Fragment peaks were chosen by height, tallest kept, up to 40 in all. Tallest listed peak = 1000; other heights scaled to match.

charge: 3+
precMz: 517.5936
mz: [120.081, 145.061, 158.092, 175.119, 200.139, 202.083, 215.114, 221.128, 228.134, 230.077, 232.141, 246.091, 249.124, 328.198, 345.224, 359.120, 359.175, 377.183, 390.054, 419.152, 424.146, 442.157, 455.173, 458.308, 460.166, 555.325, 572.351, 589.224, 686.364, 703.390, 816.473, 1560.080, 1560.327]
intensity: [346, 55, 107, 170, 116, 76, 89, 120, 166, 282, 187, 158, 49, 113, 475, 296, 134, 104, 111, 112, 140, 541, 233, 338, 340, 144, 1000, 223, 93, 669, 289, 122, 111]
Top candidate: [Carbamidomethyl]-DGETFQLMNLLGR (likely)
Measured neutral mass: 1549.759 Da
Peaks accounted for: 175.119 = y1 | 232.141 = y2 | 345.224 = y3 | 458.308 = y4 | 572.351 = y5 | 703.390 = y6 | 816.473 = y7 | 230.077 = b2 | 359.120 = b3 | 460.166 = b4 | 158.092 = y1-NH3 | 215.114 = y2-NH3 | 328.198 = y3-NH3 | 555.325 = y5-NH3 | 686.364 = y6-NH3 | 442.157 = b4-H2O | 589.224 = b5-H2O | 145.061 = a1 | 202.083 = a2 | 200.139 = internal NL-CO | 221.128 = internal TF-CO | 228.134 = internal NL | 246.091 = internal MN | 249.124 = internal TF | 359.175 = internal LMN | 377.183 = internal TFQ | 120.081 = Imm-F

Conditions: Taxonomy: Rattus norvegicus. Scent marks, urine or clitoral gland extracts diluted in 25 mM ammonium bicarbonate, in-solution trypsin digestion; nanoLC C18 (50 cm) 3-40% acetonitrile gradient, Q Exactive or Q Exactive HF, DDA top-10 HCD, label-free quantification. Experimental condition: method: nanoLC-MS/MS, data-dependent acquisition, label-free. Protease for the digest: trypsin.